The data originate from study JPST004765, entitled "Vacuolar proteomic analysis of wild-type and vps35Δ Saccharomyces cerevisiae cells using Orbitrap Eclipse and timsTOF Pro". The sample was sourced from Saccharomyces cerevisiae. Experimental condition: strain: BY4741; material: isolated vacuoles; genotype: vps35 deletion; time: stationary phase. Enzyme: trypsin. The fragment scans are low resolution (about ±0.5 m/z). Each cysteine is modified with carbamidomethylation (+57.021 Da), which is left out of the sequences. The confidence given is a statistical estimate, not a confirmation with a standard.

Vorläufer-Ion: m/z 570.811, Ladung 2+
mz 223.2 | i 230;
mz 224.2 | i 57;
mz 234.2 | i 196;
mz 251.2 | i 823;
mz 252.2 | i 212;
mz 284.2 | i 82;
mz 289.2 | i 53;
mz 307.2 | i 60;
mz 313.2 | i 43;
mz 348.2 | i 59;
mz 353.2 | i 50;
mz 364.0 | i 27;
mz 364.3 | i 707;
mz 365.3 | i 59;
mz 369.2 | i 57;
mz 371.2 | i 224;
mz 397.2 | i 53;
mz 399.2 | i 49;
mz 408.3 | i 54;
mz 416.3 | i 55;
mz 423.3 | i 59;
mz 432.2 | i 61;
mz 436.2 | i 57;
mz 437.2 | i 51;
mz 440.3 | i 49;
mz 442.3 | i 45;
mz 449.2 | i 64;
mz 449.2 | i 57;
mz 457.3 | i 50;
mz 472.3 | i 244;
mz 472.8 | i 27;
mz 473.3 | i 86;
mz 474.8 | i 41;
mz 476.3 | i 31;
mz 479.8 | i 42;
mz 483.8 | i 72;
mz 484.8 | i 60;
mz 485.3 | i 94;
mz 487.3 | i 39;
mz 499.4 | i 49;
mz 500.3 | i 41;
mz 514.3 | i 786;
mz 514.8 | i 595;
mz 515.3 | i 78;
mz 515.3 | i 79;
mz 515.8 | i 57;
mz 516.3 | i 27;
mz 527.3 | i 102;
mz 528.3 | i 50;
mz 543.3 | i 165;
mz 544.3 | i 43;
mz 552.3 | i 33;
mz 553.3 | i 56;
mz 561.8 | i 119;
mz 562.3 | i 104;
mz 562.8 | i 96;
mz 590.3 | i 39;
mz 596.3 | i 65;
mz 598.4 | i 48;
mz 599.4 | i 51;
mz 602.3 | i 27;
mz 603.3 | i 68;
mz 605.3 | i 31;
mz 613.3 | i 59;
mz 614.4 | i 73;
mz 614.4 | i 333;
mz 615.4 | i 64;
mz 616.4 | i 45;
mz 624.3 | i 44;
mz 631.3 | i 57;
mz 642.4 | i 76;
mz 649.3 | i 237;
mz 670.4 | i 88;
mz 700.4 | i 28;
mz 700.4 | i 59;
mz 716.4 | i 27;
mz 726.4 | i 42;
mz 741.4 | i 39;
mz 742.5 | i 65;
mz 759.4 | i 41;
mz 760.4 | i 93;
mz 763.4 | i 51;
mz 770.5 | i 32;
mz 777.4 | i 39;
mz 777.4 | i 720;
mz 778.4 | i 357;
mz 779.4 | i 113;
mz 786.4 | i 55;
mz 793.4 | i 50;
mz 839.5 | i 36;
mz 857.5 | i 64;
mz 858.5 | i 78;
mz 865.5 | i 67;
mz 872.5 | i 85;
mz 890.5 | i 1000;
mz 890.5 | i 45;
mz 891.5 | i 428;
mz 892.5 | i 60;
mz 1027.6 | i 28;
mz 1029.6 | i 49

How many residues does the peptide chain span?
It contains 10 residues.

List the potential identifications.
LHLYAATSHK, firm, 99%

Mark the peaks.
- y(2), 284.2
- y(3), 371.2
- y(4), 472.3
- y(5), 543.3
- y(6), 614.4
- y(7), 777.4
- y(8), 890.5
- y(9), 1027.6
- y(9)^2, 514.3
- b(2), 251.2
- b(3), 364.3
- b(4), 527.3
- b(5), 598.4
- b(7), 770.5
- b(8), 857.5
- y(3)-H2O, 353.2
- y(6)-H2O, 596.3
- y(7)-H2O, 759.4
- y(7)-NH3, 760.4
- y(8)-H2O, 872.5
- b(2)-NH3, 234.2
- b(8)-H2O, 839.5
- a(2), 223.2
- a(4), 499.4
- prec-H2O^2, 561.8
- b(3) 13C, 365.3
- y(5) 13C, 544.3
- y(6) 13C, 615.4
- y(7) 13C, 778.4

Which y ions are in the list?
y2, y3, y4, y5, y6, y7, y8 and y9.

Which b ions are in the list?
b2, b3, b4, b5, b7 and b8.

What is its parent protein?
Long-chain-fatty-acid--CoA ligase 1 (FAA1, P30624), residues 129 to 138.

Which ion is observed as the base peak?
Peak m/z 890.5 -> y(8): the last 8 residues (LYAATSHK), charge 1+.